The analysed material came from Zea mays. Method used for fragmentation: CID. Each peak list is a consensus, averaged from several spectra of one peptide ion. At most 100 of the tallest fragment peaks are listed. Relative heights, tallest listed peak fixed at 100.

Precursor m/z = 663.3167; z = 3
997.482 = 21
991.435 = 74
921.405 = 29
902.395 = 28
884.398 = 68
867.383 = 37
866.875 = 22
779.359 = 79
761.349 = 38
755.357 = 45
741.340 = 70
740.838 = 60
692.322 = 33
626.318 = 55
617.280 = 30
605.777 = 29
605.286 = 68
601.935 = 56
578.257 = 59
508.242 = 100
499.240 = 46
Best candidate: ALAHDPSSPDIEEHENVK
Match confidence: confident, 99%
Modified residues: none
Elemental formula: C84H130N24O32
Calculated monoisotopic mass: 1986.9283 Da
Explained intensity: 97%
Bond coverage: 11 of 17
Order not shown by the fragments: A1-L2, H4-D5, P9-D10, H14-V17
Ion assignments:
ion	m/z
y_8(2+)	499.240
b_5	508.242
y_15(3+)	578.257
y_16(3+)	601.935
b_6	605.286
b_12(2+)	617.280
y_5	626.318
b_7	692.322
y_13(2+)	740.838
y_13(2+)+i	741.340
y_6	755.357
b_8-H2O	761.349
b_8	779.359
y_15(2+)	866.875
y_7-NH3	867.383
y_7	884.398
y_16(2+)	902.395
b_17(2+)	921.405
b_10	991.435
y_8	997.482